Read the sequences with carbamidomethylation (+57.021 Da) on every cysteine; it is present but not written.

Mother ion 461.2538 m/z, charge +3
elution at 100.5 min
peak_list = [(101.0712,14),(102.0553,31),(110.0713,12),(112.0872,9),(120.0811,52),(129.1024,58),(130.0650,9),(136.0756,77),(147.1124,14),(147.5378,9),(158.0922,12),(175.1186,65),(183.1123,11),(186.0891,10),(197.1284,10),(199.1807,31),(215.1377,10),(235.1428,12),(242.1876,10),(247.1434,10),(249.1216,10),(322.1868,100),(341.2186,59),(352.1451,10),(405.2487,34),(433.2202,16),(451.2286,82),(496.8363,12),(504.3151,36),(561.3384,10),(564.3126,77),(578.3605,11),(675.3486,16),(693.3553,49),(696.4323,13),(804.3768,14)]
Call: KLYVGQELEFR
Confidence: 0.99
Modifications: none
Monoisotopic mass: 1380.7402 Da
Backbone bonds with an ion: 9 of 10
Measured neutral mass: 1380.740 Da
Peak identities:
* 101.07 = imm(Q)
* 102.06 = imm(E)
* 112.09 = imm(R-NH3)
* 120.08 = imm(F)
* 136.08 = imm(Y)
* 158.09 = y1-NH3
* 175.12 = y1
* 242.19 = b2
* 322.19 = y2
* 405.25 = b3
* 433.22 = y3-H2O
* 451.23 = y3
* 504.32 = b4
* 561.34 = b5
* 564.31 = y4
* 675.35 = y5-H2O
* 693.36 = y5

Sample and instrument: The peptides come from proteins digested with trypsin. Acquisition was done on Q Exactive.